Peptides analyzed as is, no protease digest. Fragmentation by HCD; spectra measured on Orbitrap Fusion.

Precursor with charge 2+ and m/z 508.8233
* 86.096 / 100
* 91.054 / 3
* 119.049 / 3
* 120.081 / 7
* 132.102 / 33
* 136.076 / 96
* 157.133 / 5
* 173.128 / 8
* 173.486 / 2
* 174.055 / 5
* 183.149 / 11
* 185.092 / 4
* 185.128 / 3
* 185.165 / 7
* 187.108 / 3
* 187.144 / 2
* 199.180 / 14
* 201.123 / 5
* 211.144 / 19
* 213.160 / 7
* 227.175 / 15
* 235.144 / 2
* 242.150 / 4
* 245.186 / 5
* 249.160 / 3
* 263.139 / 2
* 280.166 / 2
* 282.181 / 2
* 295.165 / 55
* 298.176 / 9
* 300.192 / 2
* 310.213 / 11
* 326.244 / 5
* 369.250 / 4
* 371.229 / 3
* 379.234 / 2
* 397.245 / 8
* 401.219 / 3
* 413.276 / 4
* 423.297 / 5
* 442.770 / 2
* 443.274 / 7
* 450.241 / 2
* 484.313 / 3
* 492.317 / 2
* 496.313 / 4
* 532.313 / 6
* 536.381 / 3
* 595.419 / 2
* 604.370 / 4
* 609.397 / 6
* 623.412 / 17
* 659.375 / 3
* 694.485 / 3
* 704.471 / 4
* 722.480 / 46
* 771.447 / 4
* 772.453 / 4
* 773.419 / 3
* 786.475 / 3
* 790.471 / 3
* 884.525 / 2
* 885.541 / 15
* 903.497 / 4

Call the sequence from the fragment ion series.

The precursor appears at m/z 508.8233 with charge 2+; its neutral mass is 1015.632 Da.

y ladder from the C-terminus, baseline water + proton = 19.018:
y1 132.102: +113.084 = L/I
y2 295.165: +163.063 = Y
y? 604.370: +309.205 = a gap that this step does not resolve
y? 790.471: +186.101 = a gap, perhaps S + V
Last y ion to MH+: 226.17 = a gap consistent with L/I + L/I

Starting from a proton (1.007), the b series reads from the N-terminus:
b2 227.175: +226.168 = a gap consistent with L/I + L/I
b3 326.244: +99.069 = V
b4 413.276: +87.032 = S
b6 623.412: +210.136 = a gap, perhaps L/I + P
b7 722.480: +99.068 = V
b8 885.541: +163.061 = Y
The last b ion falls 113.09 short of MH+ minus water, which corresponds to L/I

Putting the steps together: [226.168 Da]VS[210.136 Da]VYL. This is not a full sequence. Any L could be I.

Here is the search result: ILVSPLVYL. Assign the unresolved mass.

226.168 = IL (calculated 226.168)
210.136 = PL (calculated 210.137)
Its calculated mass is 1015.632 Da, and the precursor gives 1015.632.

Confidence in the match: near certain
Fragment annotation:
m/z 86.096: Imm-L/I
m/z 136.076: Imm-Y
m/z 295.165: y2
m/z 722.480: b7
m/z 132.102: y1
m/z 211.144: int(PL)
m/z 623.412: b6
m/z 227.175: b2
m/z 885.541: b8
m/z 199.180: a2
m/z 310.213: int(PLV)
m/z 183.149: int(PL-CO)
m/z 298.176: int(SPL)
m/z 397.245: int(LVSP)
m/z 213.160: int(LV)
m/z 185.165: int(LV-CO)
m/z 326.244: b3
m/z 413.276: b4
m/z 604.370: y5
m/z 772.453: y7-H2O
m/z 704.471: b7-H2O
m/z 185.092: int(SP)
m/z 694.485: a7
m/z 790.471: y7
m/z 187.108: int(VS)
m/z 235.144: int(VY-CO)
m/z 282.181: int(LVS-H2O)
m/z 492.317: b5-H2O
m/z 263.139: int(VY)
m/z 300.192: int(LVS)
m/z 595.419: a6
m/z 280.166: int(SPL-H2O)